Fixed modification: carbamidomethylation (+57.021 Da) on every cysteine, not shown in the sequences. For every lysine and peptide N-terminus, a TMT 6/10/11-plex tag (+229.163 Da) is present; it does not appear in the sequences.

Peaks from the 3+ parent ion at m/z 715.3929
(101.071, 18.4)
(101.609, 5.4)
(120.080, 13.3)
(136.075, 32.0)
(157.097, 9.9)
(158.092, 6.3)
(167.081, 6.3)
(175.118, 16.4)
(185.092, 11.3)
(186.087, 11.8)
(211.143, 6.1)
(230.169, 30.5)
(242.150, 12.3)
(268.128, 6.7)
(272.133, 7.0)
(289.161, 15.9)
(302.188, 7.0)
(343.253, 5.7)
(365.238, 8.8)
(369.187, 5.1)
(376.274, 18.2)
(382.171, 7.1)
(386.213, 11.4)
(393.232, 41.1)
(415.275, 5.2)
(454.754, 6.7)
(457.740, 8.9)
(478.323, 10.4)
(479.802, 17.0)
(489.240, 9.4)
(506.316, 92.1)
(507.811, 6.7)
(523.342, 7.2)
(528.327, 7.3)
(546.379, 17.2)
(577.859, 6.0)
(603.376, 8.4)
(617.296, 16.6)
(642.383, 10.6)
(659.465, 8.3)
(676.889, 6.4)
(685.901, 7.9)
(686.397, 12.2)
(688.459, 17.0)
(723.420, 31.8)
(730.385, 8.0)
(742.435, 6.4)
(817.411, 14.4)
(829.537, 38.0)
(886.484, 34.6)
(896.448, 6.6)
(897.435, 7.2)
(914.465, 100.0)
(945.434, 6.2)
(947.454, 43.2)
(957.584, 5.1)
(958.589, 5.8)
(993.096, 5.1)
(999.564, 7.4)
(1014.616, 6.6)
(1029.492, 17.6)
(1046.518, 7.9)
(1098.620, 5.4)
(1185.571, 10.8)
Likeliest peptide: LPPGEYIVVPSTFEPNR - secure, 99%
PTMs: only the fixed ones
Molecular formula: C97[13C]4H155N22[15N]O28
Calculated monoisotopic mass: 2143.1516 Da
Error: +2.4 ppm
Share of listed intensity explained: 30%
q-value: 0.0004
Annotation: 947.454 -> y(8), 886.484 -> b(6), 136.075 -> imm(Y), 723.420 -> b(5), 230.169 -> intact tag, 1029.492 -> y(9)-NH3, 175.118 -> y(1), 289.161 -> y(2), 120.080 -> imm(F), 386.213 -> y(3), 1046.518 -> y(9), 999.564 -> b(7), 272.133 -> y(2)-NH3, 158.092 -> y(1)-NH3, 343.253 -> b(1), 369.187 -> y(3)-NH3

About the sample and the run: Derived from Gallus gallus. The study examines how reticuloendotheliosis virus infection changes the proteome of the chicken bursa of Fabricius over time. Uninfected control chickens were compared with chickens 7, 14, 21 and 28 days after intraperitoneal infection, three chickens per group, using TMT labelling with all groups pooled in each multiplexed set. Experimental condition: strain: specific-pathogen-free chicken; material: bursa of Fabricius; fraction: 5. The peptides come from proteins digested with trypsin. Precursors were fragmented using HCD; instrument: Q Exactive Plus.